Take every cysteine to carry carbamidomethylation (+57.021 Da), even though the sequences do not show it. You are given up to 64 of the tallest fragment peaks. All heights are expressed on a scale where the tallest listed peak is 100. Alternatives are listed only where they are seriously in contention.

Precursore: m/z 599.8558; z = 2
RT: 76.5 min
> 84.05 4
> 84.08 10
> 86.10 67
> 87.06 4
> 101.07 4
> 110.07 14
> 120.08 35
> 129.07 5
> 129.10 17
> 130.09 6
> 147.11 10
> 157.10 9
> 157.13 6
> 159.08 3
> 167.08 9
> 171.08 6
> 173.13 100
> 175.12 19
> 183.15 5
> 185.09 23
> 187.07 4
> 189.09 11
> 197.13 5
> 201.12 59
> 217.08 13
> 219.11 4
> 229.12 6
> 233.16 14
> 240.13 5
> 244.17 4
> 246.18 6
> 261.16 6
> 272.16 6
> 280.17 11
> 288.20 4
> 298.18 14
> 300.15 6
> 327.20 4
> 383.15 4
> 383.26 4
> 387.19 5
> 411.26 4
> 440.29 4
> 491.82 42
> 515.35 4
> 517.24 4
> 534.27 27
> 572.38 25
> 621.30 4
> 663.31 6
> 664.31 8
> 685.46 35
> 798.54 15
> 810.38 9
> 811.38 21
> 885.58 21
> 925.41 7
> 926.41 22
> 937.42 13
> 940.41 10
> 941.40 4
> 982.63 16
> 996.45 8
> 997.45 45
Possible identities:
1. TDPSIIGGIVVK: 99%
Modifications: none | Calculated monoisotopic mass: 1197.6969 Da | Error: +0.1 ppm | Share of listed intensity explained: 37% | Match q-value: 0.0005 | Residues whose order the peaks leave open: T1-D2, G8-V10
Assigned peaks: 84.08 [immonium K-NH3]; 86.10 [immonium L/I]; 129.10 [y1-H2O]; 130.09 [y1-NH3]; 147.11 [y1]; 189.09 [a2]; 217.08 [b2]; 246.18 [y2]; 280.17 [internal PSI-H2O]; 298.18 [internal PSI]; 327.20 [internal GGIV]; 383.15 [b4-H2O]; 411.26 [internal PSII]; 491.82 [y10(2+)]; 515.35 [y5]; 572.38 [y6]; 685.46 [y7]; 798.54 [y8]; 885.58 [y9]; 982.63 [y10]

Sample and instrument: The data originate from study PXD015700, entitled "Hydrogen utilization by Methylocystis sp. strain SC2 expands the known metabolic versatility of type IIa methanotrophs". The sample was sourced from Methylocystis hydrogenophila. Experimental condition: strain: SC2; material: cells. The peptides come from proteins digested with trypsin. Instrument for these spectra: Q Exactive.